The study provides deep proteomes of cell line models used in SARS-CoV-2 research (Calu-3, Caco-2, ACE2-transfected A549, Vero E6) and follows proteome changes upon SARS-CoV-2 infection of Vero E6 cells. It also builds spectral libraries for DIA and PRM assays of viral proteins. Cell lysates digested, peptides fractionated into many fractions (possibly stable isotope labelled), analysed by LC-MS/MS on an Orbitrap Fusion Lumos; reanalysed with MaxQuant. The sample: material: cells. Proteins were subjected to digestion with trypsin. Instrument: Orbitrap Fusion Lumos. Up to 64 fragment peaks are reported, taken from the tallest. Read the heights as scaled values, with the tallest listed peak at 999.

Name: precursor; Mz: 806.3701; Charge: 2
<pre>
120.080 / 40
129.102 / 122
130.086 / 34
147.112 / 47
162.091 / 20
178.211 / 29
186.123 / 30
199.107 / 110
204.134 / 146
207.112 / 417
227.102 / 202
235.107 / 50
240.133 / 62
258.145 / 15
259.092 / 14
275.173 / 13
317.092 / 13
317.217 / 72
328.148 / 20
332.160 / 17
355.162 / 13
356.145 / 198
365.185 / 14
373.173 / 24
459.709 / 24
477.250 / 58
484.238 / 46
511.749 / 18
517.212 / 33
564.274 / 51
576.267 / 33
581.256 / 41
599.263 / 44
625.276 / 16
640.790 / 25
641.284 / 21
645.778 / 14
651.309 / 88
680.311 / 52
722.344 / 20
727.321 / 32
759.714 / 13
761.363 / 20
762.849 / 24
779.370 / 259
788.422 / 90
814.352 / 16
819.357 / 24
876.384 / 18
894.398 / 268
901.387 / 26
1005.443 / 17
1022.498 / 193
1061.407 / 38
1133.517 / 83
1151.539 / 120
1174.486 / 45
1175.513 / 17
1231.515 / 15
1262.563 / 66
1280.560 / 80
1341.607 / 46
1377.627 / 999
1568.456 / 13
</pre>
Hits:
  SFPEEKDGASSC(cam)LGK (prob. 99%)
Monoisotopic mass: 1610.7246 Da; Precursor mass error: +0.6 ppm; Backbone bonds with an ion: 14 of 14; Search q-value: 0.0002; Precursor neutral mass: 1610.726 Da; Order taken from the database: none
Explained peaks: 1377.627 is y13 | 207.112 is a2 | 894.398 is y9 | 779.370 is y8 | 227.102 is int PE | 356.145 is int PEE | 1022.498 is y10 | 204.134 is y2 | 129.102 is y1-H2O | 1151.539 is y11 | 199.107 is int PE-CO | 651.309 is y6 | 1133.517 is y11-H2O | 1280.560 is y12 | 317.217 is y3 | 1262.563 is y12-H2O | 240.133 is int EK-H2O | 477.250 is y4 | 680.311 is y13-H2O++ | 564.274 is y5 | 235.107 is b2 | 147.112 is y1 | 484.238 is int PEEK | 599.263 is int PEEKD | 120.080 is imm(F) | 130.086 is y1-NH3 | 576.267 is y11++ | 186.123 is y2-H2O | 640.790 is y12++ | 762.849 is y14++ | 373.173 is int EKD | 722.344 is y7 | 761.363 is y8-H2O | 511.749 is y10++ | 876.384 is y9-H2O | 332.160 is b3 | 258.145 is int EK | 259.092 is int EE | 355.162 is int EKD-H2O